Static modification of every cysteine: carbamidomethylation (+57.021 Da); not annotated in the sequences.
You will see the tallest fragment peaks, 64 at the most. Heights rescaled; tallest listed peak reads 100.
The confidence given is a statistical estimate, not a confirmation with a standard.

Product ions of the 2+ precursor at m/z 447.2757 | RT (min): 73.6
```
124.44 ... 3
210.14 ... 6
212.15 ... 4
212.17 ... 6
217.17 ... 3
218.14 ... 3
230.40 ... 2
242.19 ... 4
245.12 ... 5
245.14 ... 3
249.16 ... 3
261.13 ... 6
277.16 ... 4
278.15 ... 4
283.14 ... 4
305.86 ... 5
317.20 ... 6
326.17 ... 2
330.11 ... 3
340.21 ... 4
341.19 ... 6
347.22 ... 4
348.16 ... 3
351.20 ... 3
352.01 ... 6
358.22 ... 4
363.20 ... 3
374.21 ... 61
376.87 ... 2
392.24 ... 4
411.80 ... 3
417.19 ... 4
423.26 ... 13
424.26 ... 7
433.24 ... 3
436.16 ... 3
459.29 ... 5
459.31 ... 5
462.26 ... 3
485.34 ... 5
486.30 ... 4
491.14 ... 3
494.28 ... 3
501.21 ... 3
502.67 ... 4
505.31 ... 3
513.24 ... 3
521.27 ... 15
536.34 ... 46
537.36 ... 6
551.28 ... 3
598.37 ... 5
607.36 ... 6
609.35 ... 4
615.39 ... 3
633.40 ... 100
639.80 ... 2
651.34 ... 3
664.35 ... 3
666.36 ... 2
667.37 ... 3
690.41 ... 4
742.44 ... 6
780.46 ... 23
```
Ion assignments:
y3 +YIK	423.26
y4 +L	536.34
y5 +P	633.40
y5++	317.20
y6 +F	780.46
b3 +IFP	358.22
y2-H2O	242.19
int. PLY	374.21
int. FPLY	521.27
Candidate: IFPLYIK
Probability correct: 95%
Modifications: none; Elemental formula: C47H72N8O9; Calculated monoisotopic mass: 892.5422 Da; Share of listed intensity explained: 56%; Backbone bonds with an ion: 4 of 6; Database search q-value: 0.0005; Organism: Schizosaccharomyces pombe

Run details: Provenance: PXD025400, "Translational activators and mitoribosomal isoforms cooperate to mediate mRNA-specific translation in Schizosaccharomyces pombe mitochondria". Species sampled: Schizosaccharomyces pombe 927. Sample conditions: material: mitochondria; extract: anti-cMyc immunoprecipitate. enzyme=trypsin. Spectra from timsTOF Pro.